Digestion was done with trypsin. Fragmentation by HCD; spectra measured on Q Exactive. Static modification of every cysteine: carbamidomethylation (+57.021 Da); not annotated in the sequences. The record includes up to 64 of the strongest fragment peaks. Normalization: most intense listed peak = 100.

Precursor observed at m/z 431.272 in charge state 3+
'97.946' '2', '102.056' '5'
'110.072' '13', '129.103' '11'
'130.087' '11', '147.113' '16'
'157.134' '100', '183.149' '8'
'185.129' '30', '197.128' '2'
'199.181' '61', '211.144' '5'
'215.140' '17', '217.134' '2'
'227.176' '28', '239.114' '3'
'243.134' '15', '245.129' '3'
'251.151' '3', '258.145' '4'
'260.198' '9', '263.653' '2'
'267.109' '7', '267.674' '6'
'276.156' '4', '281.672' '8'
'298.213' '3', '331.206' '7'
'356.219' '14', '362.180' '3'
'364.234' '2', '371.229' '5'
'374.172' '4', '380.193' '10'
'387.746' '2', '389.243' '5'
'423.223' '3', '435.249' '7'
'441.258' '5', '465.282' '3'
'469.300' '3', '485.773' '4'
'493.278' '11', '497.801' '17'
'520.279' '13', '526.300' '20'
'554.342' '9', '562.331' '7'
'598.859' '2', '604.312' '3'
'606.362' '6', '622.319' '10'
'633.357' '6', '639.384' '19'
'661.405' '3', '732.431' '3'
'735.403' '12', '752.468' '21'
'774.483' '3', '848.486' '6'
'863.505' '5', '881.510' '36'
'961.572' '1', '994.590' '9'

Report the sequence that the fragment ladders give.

Precursor m/z = 431.272, charge = 3+, neutral mass = 1290.794 Da.

y ladder from the C-terminus, baseline water + proton = 19.018:
y1 147.113: +128.095 = K
y2 260.198: +113.085 = L/I
y3 389.243: +129.045 = E
y4 526.300: +137.057 = H
y5 639.384: +113.084 = L/I
y6 752.468: +113.084 = L/I
y7 881.510: +129.042 = E
y8 994.590: +113.080 = L/I
From the final y ion to the full peptide (MH+): 297.21 = residues not identified by this step

b ions: N-terminus first, starting mass one proton (1.007):
b2 185.129: +184.122 = a gap that fits A + L/I (order open)
b3 298.213: +113.084 = L/I

The steps fix <gap 184.122>LLELLHELK, where a mass stands for residues that they leave open. Mass does not tell L from I, so L stands for either.

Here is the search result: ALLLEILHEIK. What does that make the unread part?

184.122 Da is AL, whose residues add up to 184.121.
Calculated mass 1290.791 Da; observed 1290.794 Da.

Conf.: confident, 99%
Fragment ions: 147.113 (y1) | 260.198 (y2) | 389.243 (y3) | 526.300 (y4) | 263.653 (y4^2+) | 639.384 (y5) | 752.468 (y6) | 881.510 (y7) | 441.258 (y7^2+) | 994.590 (y8) | 497.801 (y8^2+) | 554.342 (y9^2+) | 185.129 (b2) | 298.213 (b3) | 129.103 (y1-18) | 130.087 (y1-17) | 371.229 (y3-18) | 863.505 (y7-18) | 157.134 (a2) | 199.181 (int LL-28) | 215.140 (int LE-28) | 227.176 (int LL) | 239.114 (int HE-28) | 243.134 (int LE) | 251.151 (int LH) | 267.109 (int HE) | 356.219 (int LLE) | 362.180 (int LHE-18) | 364.234 (int ILH) | 380.193 (int LHE) | 469.300 (int LLLE) | 493.278 (int EILH) | 102.056 (E immonium) | 110.072 (H immonium)